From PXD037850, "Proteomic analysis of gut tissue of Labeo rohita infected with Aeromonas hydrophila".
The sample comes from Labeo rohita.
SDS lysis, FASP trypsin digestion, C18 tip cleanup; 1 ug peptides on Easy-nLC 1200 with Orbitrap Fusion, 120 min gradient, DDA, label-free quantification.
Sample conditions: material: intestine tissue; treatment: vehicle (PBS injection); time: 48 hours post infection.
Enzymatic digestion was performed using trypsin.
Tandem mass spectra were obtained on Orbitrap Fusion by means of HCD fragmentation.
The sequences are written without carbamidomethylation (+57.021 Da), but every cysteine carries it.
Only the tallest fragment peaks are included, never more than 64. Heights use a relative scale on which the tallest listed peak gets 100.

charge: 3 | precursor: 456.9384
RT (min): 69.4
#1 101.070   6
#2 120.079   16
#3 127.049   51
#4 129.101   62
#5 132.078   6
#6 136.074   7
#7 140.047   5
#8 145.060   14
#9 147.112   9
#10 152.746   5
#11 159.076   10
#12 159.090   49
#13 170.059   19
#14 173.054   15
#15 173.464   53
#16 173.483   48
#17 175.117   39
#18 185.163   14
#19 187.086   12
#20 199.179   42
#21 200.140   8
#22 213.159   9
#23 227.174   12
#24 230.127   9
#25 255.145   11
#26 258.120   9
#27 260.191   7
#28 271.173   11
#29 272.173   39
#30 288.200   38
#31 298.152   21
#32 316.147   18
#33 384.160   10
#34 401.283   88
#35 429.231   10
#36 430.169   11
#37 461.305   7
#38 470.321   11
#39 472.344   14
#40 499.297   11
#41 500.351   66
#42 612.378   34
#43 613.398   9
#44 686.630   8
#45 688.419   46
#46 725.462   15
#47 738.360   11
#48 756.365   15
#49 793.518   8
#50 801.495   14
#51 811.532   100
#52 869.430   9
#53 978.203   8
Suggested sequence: GDAWKPTLVILR (confidence 99%)
Mods: none
Calculated mass: 1367.7925 Da
Mass error: +0.6 ppm
Neutral mass: 1367.793 Da
Assignments:
a2	145.060
imm(W)	159.090
b2	173.054
y1	175.117
internal LV-CO	185.163
internal IL-CO	199.179
internal LV	213.159
internal IL	227.174
internal AW-CO	230.127
internal AW	258.120
y2-NH3	271.173
y2	288.200
y3	401.283
b4	430.169
y8^2	470.321
y4	500.351
b7	756.365
y7-H2O	793.518
y7	811.532